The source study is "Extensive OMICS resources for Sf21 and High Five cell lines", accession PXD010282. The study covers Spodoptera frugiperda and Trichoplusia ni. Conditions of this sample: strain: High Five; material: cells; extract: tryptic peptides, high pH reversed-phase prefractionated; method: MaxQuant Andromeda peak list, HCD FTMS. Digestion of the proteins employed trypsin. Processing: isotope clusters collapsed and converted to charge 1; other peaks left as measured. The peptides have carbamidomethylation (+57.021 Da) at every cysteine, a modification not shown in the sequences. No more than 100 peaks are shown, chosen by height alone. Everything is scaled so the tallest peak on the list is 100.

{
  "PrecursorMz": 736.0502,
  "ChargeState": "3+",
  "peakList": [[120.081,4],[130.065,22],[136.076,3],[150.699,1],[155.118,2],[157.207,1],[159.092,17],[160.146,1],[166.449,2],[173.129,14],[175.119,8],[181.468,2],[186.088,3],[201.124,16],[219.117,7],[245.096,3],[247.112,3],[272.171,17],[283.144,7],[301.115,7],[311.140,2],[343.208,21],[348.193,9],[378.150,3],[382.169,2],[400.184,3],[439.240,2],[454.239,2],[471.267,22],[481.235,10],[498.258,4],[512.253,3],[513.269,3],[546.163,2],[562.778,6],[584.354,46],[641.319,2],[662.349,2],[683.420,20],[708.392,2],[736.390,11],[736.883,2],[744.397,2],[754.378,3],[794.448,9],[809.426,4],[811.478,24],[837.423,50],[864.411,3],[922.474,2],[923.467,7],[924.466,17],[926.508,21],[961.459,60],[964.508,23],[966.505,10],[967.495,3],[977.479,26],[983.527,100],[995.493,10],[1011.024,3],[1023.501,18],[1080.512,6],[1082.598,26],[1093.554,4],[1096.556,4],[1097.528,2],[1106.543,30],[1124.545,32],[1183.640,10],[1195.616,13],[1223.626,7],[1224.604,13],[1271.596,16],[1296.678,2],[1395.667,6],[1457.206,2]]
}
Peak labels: y(1) (175.119) | y(2) (272.171) | y(3) (343.208) | y(4) (471.267) | y(5) (584.354) | y(6) (683.420) | y(7) (811.478) | y(8) (926.508) | y(9) (983.527) | y(10) (1082.598) | y(11) (1183.640) | y(18)++ (1011.024) | b(2) (186.088) | b(3) (283.144) | b(4) (439.240) | b(8) (837.423) | b(9) (1023.501) | b(9)++ (512.253) | b(10) (1124.545) | b(10)++ (562.778) | b(11) (1223.626) | b(13) (1395.667) | y(4)-NH3 (454.239) | y(7)-NH3 (794.448) | y(9)-NH3 (966.505) | b(10)-H2O (1106.543) | b(17)-H2O++ (923.467) | a(8) (809.426) | a(10) (1096.556) | a(11) (1195.616) | internal TV-CO (173.129) | internal TV (201.124) | internal GDQ (301.115) | internal VGDQ (400.184) | imm W (159.092)
Match: ANPRPTAEWTVGDQVLQAPR
How sure: 0.99
PTMs: none
Matched intensity: 66%
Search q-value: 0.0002
Protein match: Fasciclin-3 isoform X1 (LOC113502553, A0A7E5WGW6)
Protein's organism: Trichoplusia ni